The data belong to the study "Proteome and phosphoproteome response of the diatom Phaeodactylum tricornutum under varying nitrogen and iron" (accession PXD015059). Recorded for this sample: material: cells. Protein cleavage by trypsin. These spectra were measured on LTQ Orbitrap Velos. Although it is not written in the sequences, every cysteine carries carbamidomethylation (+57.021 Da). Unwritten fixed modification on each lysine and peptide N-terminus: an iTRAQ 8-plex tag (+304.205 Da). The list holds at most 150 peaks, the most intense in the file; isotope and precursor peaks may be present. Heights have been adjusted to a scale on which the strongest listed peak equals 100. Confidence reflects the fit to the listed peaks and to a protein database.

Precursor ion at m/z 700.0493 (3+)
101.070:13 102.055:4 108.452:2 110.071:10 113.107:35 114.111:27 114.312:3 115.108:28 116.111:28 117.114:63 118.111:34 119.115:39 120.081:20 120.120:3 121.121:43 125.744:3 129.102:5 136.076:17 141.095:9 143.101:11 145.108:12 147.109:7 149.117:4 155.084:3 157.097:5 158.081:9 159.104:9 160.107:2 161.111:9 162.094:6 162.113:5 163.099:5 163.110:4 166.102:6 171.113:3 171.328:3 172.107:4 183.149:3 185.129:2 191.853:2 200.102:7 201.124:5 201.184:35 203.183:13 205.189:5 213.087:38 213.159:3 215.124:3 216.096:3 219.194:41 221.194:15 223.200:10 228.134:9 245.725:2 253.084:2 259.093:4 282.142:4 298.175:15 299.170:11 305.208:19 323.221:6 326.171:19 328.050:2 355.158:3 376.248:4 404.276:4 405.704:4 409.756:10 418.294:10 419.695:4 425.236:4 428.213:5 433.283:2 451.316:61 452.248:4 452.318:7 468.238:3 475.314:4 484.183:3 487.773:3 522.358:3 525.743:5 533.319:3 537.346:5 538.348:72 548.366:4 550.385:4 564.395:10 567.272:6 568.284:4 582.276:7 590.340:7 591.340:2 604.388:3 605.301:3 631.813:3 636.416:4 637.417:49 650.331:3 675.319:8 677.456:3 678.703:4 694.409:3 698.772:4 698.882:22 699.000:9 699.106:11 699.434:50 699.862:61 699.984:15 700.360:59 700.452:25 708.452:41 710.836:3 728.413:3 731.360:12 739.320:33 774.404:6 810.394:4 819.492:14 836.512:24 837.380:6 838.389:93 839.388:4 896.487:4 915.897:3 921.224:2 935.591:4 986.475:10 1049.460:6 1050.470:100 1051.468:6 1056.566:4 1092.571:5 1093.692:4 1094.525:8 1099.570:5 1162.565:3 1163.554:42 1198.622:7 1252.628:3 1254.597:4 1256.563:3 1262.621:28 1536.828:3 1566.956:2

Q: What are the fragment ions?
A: 101.070 -> immonium Q | 113.107 -> tag reporter | 114.111 -> tag reporter | 115.108 -> tag reporter | 116.111 -> tag reporter | 117.114 -> tag reporter | 118.111 -> tag reporter | 119.115 -> tag reporter | 120.120 -> tag reporter | 121.121 -> tag reporter | 171.113 -> int(AV) | 172.107 -> int(QA-CO) | 200.102 -> int(QA) | 213.087 -> int(PD) | 213.159 -> int(IV) | 228.134 -> int(VQ) | 299.170 -> int(VQA) | 326.171 -> int(PDI) | 409.756 -> y5-H2O^2 | 425.236 -> int(VPDI) | 451.316 -> y1 | 452.248 -> b1 | 452.318 -> y1 M+1 | 538.348 -> y2 | 567.272 -> b2 | 637.417 -> y3 | 675.319 -> b4-CH4SO | 708.452 -> y4 | 739.320 -> b4 | 810.394 -> a5 | 819.492 -> y5-NH3 | 836.512 -> y5 | 838.389 -> b5 | 839.388 -> b5 M+1 | 986.475 -> b7-CH4SO | 1050.470 -> b7 | 1051.468 -> b7 M+1 | 1163.554 -> b8 | 1198.622 -> b9-CH4SO | 1262.621 -> b9

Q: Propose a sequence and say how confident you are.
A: M(ox)DGDVPDIVQAVSK
Match probability: 99%